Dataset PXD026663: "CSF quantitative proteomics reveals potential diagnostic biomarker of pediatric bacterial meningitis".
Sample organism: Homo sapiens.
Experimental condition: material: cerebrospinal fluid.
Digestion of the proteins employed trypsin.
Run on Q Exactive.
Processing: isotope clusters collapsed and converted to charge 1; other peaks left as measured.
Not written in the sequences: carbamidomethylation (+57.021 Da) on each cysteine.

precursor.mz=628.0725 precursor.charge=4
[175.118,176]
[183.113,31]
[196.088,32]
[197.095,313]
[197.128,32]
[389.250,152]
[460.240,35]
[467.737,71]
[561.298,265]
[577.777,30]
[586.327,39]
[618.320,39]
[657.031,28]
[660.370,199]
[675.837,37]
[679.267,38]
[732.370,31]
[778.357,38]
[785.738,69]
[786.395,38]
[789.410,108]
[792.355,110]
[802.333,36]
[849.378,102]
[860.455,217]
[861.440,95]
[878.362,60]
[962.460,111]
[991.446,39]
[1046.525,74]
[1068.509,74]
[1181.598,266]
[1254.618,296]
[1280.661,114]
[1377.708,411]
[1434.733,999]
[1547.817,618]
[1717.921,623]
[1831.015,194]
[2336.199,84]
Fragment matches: none made
Peptide candidates: unassigned
Measured neutral mass: 2508.261 Da